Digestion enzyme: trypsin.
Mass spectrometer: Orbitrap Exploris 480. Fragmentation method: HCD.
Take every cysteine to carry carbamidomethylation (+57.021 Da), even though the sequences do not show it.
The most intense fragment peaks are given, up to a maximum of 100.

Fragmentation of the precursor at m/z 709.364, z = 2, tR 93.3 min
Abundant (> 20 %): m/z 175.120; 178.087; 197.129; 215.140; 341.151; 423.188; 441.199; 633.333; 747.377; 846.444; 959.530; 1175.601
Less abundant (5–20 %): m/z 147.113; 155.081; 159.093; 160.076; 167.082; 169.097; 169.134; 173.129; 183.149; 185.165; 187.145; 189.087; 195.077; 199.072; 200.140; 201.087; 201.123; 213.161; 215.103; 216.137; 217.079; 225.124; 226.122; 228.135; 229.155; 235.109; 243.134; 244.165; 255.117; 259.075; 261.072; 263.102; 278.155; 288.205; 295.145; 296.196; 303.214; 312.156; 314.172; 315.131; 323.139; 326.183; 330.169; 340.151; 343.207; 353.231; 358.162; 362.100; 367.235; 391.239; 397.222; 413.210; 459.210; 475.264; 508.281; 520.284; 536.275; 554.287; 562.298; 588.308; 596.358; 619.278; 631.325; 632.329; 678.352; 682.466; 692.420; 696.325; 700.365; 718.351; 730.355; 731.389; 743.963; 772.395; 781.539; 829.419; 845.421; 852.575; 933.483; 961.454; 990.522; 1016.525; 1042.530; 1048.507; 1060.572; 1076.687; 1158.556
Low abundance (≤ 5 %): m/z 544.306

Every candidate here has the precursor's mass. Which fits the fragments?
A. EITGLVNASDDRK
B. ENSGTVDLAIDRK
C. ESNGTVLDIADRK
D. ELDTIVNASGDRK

The answer is D, ELDTIVNASGDRK.

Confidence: high, 90%
Peaks accounted for: 846.444 -> y8; 747.377 -> y7; 215.140 -> a2; 441.199 -> b4-H2O; 959.530 -> y9; 1175.601 -> y11; 633.333 -> y6; 147.113 -> y1; 459.210 -> b4; 1060.572 -> y10; 225.124 -> b2-H2O; 243.134 -> b2; 303.214 -> y2; 562.298 -> y5; 340.151 -> b3-H2O; 185.165 -> int. IV-CO; 700.365 -> precursor-H2O^2+; 829.419 -> y8-NH3; 554.287 -> b5-H2O; 730.355 -> y7-NH3; 358.162 -> b3; 475.264 -> y4; 213.161 -> int. IV; 588.308 -> y11^2+; 330.169 -> a3